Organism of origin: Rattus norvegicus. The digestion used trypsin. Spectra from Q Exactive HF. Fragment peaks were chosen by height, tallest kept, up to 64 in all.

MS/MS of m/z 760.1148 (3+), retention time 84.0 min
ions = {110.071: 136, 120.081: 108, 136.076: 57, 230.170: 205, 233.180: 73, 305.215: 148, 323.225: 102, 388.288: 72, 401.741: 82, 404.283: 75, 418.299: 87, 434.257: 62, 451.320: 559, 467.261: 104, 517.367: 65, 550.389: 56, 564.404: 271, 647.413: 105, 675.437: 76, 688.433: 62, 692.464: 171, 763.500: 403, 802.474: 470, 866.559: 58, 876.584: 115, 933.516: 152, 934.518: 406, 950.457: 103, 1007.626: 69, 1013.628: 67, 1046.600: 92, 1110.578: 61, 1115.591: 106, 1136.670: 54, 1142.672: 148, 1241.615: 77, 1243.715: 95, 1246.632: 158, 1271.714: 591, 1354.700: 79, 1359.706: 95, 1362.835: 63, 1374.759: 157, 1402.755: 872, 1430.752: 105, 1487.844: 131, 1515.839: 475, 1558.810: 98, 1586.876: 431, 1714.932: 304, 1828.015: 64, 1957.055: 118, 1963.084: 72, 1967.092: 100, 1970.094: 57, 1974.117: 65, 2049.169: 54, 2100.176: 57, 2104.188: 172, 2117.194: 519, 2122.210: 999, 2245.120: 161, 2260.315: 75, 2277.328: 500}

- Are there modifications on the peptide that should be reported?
  Reportable modification: yes; a TMTpro tag on the N-terminus, a TMTpro tag on K2 and a TMTpro tag on K11.

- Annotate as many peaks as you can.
  451.320 is y(1); 564.404 is y(2); 692.464 is y(3); 763.500 is y(4); 876.584 is y(5); 1007.626 is y(6); 1136.670 is y(7); 434.257 is b(1); 866.559 is b(2); 1013.628 is b(3); 1142.672 is b(4); 1271.714 is b(5); 1402.755 is b(6); 1515.839 is b(7); 1586.876 is b(8); 1714.932 is b(9); 1828.015 is b(10); 675.437 is y(3)-NH3; 1243.715 is a(5); 1374.759 is a(6); 1487.844 is a(7); 120.081 is imm(F); 305.215 is cleaved tag

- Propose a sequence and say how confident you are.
  1. [+304.2071]-EK[+304.2071]FEEMIAQIK[+304.2071] (confidence 99%)